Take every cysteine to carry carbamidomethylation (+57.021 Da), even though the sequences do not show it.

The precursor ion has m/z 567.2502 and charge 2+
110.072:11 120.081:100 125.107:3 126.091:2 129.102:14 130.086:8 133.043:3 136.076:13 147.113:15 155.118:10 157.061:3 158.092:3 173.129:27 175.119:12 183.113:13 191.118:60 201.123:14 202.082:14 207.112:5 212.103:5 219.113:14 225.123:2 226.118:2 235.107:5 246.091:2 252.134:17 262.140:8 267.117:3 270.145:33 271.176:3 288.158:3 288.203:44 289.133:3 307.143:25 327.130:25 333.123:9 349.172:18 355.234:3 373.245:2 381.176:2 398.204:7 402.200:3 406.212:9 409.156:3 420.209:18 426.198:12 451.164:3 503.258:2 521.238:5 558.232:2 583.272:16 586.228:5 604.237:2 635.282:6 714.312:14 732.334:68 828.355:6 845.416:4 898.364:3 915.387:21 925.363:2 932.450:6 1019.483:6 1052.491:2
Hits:
* AFSNMYASDK - 0.99
Mods: none
Molecular formula: C49H72N12O17S
Calculated mass: 1132.4859 Da
Intensity explained: 47%
Cleavages seen: 8 of 9
From protein: Phosphoribosylformylglycinamidine cyclo-ligase (SFRICE_018510, A0A2H1W1D8)
Observed mass: 1132.486 Da
Order not shown by the fragments: A1-F2
Interpreted peaks:
110.072 11 ?
120.081 100 immonium F
125.107 3 ?
126.091 2 ?
129.102 14 y1-H2O
130.086 8 y1-NH3
133.043 3 ?
136.076 13 immonium Y
147.113 15 y1
155.118 10 ?
157.061 3 ?
158.092 3 ?
173.129 27 ?
175.119 12 ?
183.113 13 ?
191.118 60 a2
201.123 14 ?
202.082 14 int. SN
207.112 5 int. FS-CO
212.103 5 ?
219.113 14 b2
225.123 2 ?
226.118 2 ?
235.107 5 int. FS
246.091 2 int. NM
252.134 17 ?
262.140 8 y2
267.117 3 ?
270.145 33 ?
271.176 3 ?
288.158 3 ?
288.203 44 ?
289.133 3 ?
307.143 25 ?
327.130 25 ?
333.123 9 int. SNM
349.172 18 y3
355.234 3 ?
373.245 2 ?
381.176 2 ?
398.204 7 ?
402.200 3 y4-H2O
406.212 9 ?
409.156 3 int. NMY
420.209 18 y4
426.198 12 ?
451.164 3 ?
503.258 2 ?
521.238 5 ?
558.232 2 ?
583.272 16 y5
586.228 5 ?
604.237 2 ?
635.282 6 ?
714.312 14 y6
732.334 68 ?
828.355 6 y7
845.416 4 ?
898.364 3 y8-NH3
915.387 21 y8
925.363 2 ?
932.450 6 ?
1019.483 6 ?
1052.491 2 ?

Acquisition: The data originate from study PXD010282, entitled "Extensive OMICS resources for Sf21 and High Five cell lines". Species in the dataset: Spodoptera frugiperda and Trichoplusia ni. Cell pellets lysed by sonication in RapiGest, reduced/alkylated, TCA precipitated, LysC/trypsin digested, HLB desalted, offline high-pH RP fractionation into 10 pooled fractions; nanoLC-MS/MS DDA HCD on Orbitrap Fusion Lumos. Sample details: strain: Sf21; material: cells; extract: tryptic peptides, high pH reversed-phase prefractionated; method: MaxQuant Andromeda peak list, HCD FTMS. Enzymatic digestion was performed using trypsin. Processing: isotope clusters collapsed and converted to charge 1; other peaks left as measured.